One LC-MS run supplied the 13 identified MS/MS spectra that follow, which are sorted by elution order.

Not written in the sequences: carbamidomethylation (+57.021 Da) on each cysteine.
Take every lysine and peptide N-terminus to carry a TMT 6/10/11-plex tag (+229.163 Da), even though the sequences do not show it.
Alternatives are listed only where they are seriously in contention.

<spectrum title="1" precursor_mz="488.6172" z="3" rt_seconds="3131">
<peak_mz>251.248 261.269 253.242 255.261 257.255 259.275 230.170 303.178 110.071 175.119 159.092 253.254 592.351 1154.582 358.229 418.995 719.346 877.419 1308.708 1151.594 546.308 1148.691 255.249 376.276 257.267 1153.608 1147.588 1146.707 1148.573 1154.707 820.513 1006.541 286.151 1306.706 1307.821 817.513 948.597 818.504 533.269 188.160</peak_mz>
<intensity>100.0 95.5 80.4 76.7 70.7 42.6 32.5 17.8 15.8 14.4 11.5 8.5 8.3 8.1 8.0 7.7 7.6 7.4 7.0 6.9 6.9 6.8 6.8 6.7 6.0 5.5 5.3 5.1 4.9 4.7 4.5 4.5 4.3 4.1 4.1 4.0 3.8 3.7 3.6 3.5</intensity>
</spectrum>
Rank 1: KSAWTEQR
Estimated confidence: probable, 90%
Calculated monoisotopic mass: 1462.8298 Da
Fragment ions: {"230.170": "tag ion", "303.178": "y2", "175.119": "y1", "159.092": "Imm-W", "719.346": "y5", "877.419": "y7", "286.151": "y2-17", "533.269": "y4"}

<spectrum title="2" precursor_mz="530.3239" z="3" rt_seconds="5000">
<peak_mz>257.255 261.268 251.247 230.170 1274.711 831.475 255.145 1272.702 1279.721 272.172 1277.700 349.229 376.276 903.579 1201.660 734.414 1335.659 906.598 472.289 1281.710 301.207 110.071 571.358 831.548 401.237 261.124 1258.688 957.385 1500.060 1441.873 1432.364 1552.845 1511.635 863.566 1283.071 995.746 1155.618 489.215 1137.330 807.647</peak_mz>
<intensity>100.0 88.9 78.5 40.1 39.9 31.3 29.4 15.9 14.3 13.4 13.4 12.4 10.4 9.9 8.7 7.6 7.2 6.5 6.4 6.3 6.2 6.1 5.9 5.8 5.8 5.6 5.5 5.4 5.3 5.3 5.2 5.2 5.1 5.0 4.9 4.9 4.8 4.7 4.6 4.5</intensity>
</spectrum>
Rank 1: GNKPYVSLPR
Estimated confidence: confident, 99%
Calculated monoisotopic mass: 1587.9503 Da
Fragment ions: {"230.170": "tag ion", "831.475": "y7", "255.145": "y2-17", "272.172": "y2", "472.289": "y4", "571.358": "y5", "401.237": "b2"}

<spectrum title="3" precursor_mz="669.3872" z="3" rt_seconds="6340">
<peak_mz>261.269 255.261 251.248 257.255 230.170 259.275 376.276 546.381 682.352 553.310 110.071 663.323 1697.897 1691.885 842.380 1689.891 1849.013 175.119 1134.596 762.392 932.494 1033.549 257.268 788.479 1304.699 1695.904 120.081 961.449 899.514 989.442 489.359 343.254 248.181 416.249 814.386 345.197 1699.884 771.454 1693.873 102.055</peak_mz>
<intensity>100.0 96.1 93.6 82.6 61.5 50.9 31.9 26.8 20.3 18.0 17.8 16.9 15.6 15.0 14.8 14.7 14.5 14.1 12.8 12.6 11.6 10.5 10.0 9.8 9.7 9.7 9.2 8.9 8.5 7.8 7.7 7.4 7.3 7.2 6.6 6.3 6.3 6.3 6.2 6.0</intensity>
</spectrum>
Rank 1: DKGITTGLVTQMQR
Estimated confidence: probable, 90%
Calculated monoisotopic mass: 2005.1396 Da
Fragment ions: {"230.170": "tag ion", "663.323": "y5", "175.119": "y1", "1134.596": "y10", "762.392": "y6", "932.494": "y8", "1033.549": "y9", "1304.699": "y12", "345.197": "b1"}
Probably mixed in: WHECFVQNQGLK, 3+, precursor 668.69. Ions: y1 376.276, y2 489.359, y3 546.381, b2 553.310, b3 682.352, y5 788.479, b4 842.380

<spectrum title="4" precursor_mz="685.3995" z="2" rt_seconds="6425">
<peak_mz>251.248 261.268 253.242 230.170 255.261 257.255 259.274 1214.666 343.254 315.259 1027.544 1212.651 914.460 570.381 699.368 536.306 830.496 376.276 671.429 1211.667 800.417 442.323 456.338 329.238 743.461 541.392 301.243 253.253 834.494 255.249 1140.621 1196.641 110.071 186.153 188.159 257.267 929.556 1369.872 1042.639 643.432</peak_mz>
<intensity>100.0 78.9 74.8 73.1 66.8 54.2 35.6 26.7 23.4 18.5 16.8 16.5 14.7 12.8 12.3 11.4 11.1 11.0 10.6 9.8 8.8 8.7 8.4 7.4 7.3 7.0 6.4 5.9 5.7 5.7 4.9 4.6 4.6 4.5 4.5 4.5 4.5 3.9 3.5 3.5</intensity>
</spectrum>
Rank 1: LLNTYCK
Estimated confidence: confident, 99%
Calculated monoisotopic mass: 1368.7841 Da
Fragment ions: {"230.170": "tag ion", "343.254": "b1", "315.259": "a1", "1027.544": "y6", "914.460": "y5", "570.381": "b3", "699.368": "y3", "536.306": "y2", "376.276": "y1", "671.429": "b4", "800.417": "y4", "456.338": "b2", "834.494": "b5", "643.432": "a4"}
Probably mixed in: VLVSGPGVGK, 2+, precursor 685.94. Ions: b2 442.323, b3 541.392, y6 743.461, y7 830.496, y8 929.556, y9 1042.639

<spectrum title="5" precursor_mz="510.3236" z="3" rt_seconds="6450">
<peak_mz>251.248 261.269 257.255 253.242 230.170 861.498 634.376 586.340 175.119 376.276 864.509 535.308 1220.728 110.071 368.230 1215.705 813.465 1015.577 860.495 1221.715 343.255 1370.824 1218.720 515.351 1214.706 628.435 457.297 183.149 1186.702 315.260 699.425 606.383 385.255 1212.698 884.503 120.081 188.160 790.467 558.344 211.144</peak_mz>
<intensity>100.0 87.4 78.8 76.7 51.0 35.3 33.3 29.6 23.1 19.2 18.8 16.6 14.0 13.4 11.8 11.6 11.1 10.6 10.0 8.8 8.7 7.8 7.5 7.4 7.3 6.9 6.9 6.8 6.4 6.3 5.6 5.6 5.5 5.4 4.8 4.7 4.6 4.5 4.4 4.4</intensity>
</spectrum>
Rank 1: LNELNALRK
Estimated confidence: confident, 99%
Calculated monoisotopic mass: 1527.9503 Da
Fragment ions: {"230.170": "tag ion", "586.340": "b3", "376.276": "y1", "813.465": "b5", "343.255": "b1", "515.351": "y2-17", "628.435": "y3-17", "457.297": "b2", "1186.702": "y8", "315.260": "a1", "699.425": "b4", "884.503": "b6", "558.344": "a3"}

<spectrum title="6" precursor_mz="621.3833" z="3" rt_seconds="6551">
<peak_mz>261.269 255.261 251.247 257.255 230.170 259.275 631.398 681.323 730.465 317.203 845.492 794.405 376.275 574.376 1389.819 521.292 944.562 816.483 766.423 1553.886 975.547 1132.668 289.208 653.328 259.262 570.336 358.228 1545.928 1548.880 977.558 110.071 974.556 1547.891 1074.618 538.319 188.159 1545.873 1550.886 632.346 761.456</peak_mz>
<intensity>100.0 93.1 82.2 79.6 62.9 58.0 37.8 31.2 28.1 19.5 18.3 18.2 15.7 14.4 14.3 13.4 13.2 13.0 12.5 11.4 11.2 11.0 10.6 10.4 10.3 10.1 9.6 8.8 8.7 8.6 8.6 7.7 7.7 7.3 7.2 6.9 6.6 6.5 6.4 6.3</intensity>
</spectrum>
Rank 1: SPFKVDVGPTK
Estimated confidence: confident, 99%
Calculated monoisotopic mass: 1861.1282 Da
Fragment ions: {"230.170": "tag ion", "631.398": "y4", "730.465": "y5", "317.203": "b1", "845.492": "y6", "376.275": "y1", "574.376": "y3", "944.562": "y7", "1132.668": "b6", "289.208": "a1", "1545.928": "y10"}

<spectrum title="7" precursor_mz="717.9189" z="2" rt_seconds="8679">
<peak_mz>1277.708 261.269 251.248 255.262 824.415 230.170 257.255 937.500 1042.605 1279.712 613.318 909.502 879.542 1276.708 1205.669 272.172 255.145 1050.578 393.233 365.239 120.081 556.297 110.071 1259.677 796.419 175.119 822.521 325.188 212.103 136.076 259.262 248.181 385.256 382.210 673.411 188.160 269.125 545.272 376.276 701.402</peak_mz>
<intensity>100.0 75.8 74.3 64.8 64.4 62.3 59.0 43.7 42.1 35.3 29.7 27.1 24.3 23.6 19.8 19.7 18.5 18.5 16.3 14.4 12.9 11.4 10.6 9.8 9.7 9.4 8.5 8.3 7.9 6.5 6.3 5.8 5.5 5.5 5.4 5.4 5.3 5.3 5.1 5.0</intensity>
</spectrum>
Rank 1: YYGPNLILPR
Estimated confidence: confident, 99%
Calculated monoisotopic mass: 1433.8234 Da
Fragment ions: {"824.415": "b5", "230.170": "tag ion", "937.500": "b6", "1042.605": "y9", "613.318": "b3", "909.502": "a6", "879.542": "y8", "272.172": "y2", "255.145": "y2-17", "1050.578": "b7", "393.233": "b1", "365.239": "a1", "556.297": "b2", "796.419": "a5", "175.119": "y1", "822.521": "y7", "325.188": "internal PNL", "136.076": "Imm-Y", "385.256": "y3", "382.210": "internal GPNL", "269.125": "internal GPN"}

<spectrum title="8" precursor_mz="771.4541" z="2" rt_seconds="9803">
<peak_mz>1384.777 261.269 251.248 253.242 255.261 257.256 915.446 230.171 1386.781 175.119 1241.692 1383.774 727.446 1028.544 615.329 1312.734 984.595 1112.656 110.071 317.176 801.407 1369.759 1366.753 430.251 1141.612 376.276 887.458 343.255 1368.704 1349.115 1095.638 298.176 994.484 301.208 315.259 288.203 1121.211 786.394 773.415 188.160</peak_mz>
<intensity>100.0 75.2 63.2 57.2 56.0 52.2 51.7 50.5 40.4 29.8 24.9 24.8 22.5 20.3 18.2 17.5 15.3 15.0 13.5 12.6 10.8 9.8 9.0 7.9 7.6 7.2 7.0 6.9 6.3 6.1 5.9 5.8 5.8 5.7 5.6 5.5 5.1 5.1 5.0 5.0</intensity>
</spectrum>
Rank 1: AEQGWNIIILR
Estimated confidence: confident, 99%
Calculated monoisotopic mass: 1540.8929 Da
Fragment ions: {"915.446": "b6", "230.171": "tag ion", "175.119": "y1", "1241.692": "y10", "1028.544": "b7", "615.329": "b4", "984.595": "y8", "1112.656": "y9", "801.407": "b5", "430.251": "b2", "1141.612": "b8", "887.458": "a6", "1095.638": "y9-17", "301.208": "b1", "288.203": "y2", "773.415": "a5"}

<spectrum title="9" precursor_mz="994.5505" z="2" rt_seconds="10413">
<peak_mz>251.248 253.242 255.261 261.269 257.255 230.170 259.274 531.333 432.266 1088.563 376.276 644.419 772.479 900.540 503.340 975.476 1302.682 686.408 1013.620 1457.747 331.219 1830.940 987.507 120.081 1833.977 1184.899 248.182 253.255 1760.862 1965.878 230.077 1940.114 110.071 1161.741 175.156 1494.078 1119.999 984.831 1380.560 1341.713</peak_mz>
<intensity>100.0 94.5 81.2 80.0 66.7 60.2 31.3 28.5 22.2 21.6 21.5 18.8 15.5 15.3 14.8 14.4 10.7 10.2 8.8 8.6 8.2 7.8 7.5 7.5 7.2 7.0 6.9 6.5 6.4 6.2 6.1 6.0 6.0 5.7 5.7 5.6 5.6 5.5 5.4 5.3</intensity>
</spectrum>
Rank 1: TTVIQQLCEFYK
Estimated confidence: confident, 99%
Calculated monoisotopic mass: 1987.0854 Da
Fragment ions: {"230.170": "tag ion", "531.333": "b3", "432.266": "b2", "1088.563": "y6", "376.276": "y1", "644.419": "b4", "772.479": "b5", "900.540": "b6", "503.340": "a3", "975.476": "y5", "1302.682": "b9", "686.408": "y3", "1013.620": "b7", "331.219": "b1", "120.081": "Imm-F"}

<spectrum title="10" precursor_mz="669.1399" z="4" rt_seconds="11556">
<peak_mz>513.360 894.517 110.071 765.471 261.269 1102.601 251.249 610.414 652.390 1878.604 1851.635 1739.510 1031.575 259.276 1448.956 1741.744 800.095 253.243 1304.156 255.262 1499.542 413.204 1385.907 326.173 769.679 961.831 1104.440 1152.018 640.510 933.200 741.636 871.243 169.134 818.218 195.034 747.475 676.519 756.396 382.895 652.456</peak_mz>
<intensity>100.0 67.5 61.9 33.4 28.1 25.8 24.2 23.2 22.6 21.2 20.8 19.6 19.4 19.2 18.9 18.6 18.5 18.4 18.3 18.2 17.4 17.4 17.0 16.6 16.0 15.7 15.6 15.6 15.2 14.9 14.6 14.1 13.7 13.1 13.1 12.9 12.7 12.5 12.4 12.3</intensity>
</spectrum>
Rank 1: LLGPHISISPVEVAHELFEK
Estimated confidence: probable, 90%
Calculated monoisotopic mass: 2672.5307 Da
Fragment ions: {"513.360": "b3", "894.517": "y5", "110.071": "Imm-H", "765.471": "y4", "1102.601": "y7", "610.414": "b4", "652.390": "y3", "1031.575": "y6", "413.204": "internal SPVE", "326.173": "internal PVE", "747.475": "b5"}

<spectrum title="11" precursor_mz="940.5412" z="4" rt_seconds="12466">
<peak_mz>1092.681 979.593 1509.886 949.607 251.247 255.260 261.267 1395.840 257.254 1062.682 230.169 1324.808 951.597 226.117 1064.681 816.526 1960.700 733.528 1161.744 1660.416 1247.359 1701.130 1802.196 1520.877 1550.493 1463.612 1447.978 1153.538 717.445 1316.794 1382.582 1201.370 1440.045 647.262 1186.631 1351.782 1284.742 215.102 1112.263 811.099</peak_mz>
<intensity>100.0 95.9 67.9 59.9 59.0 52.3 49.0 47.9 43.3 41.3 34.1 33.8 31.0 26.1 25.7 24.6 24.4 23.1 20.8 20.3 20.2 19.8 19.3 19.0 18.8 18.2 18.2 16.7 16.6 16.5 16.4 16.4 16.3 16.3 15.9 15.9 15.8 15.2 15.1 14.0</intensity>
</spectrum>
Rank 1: KTGAYLPGAYEEVVDVVNAYVLTDKK
Estimated confidence: probable, 90%
Calculated monoisotopic mass: 3758.1318 Da
Fragment ions: {"1092.681": "b6", "979.593": "b5", "1509.886": "y9", "949.607": "y4", "1395.840": "y8", "1062.682": "y5", "230.169": "tag ion", "1324.808": "y7", "951.597": "a5", "226.117": "internal PGA", "1064.681": "a6", "816.526": "b4", "733.528": "y2", "1161.744": "y6", "647.262": "internal PGAYEE", "215.102": "internal VD"}

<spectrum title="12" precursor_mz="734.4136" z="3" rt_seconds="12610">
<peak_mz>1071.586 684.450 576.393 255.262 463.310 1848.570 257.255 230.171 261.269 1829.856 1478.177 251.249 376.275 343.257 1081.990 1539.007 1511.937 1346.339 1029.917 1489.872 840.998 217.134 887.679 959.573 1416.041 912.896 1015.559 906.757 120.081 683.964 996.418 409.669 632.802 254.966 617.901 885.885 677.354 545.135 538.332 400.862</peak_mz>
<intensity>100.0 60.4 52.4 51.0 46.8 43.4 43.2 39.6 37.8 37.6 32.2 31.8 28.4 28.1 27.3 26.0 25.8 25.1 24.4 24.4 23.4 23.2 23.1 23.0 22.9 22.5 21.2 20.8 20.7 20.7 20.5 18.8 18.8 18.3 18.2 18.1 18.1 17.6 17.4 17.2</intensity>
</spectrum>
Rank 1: ILLDNESGPFFYLSK
Estimated confidence: probable, 90%
Calculated monoisotopic mass: 2200.2186 Da
Fragment ions: {"1071.586": "b8", "684.450": "b4", "576.393": "y3", "463.310": "y2", "230.171": "tag ion", "376.275": "y1", "343.257": "b1", "120.081": "Imm-F"}

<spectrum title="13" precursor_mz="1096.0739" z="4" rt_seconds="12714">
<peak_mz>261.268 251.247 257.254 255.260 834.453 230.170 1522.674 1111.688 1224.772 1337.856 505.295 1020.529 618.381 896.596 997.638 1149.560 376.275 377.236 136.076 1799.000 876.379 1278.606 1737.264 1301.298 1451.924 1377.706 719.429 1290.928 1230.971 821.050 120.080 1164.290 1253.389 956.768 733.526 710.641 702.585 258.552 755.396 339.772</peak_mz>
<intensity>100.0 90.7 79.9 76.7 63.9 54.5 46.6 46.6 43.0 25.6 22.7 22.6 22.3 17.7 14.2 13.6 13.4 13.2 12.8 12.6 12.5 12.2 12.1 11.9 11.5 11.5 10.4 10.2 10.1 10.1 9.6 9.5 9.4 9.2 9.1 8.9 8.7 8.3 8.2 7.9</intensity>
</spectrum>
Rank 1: FQITDWEEEDYGKFFDGDSYIILNTYKK
Estimated confidence: confident, 99%
Calculated monoisotopic mass: 4380.2653 Da
Fragment ions: {"834.453": "b5", "230.170": "tag ion", "1522.674": "b10", "1111.688": "y5", "1224.772": "y6", "1337.856": "y7", "505.295": "b2", "1020.529": "b6", "618.381": "b3", "896.596": "y3", "997.638": "y4", "1149.560": "b7", "376.275": "y1", "377.236": "b1", "136.076": "Imm-Y", "1799.000": "y11-17", "1278.606": "b8", "719.429": "b4", "120.080": "Imm-F", "733.526": "y2"}

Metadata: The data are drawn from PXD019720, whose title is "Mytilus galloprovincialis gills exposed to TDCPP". The sample comes from Mytilus galloprovincialis. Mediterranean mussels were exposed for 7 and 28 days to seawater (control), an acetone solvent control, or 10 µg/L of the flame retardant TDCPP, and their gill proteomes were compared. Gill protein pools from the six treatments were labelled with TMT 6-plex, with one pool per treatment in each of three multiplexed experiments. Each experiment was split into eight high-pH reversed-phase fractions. Recorded for this sample: run type: fraction series; material: gills; mixed conditions: control, solvent control (acetone) and TDCPP 10 µg/L at 7 and 28 days; extract: high pH reversed-phase peptide fraction; fraction: fraction 7. Protease: trypsin. The spectra were recorded on LTQ Orbitrap Elite.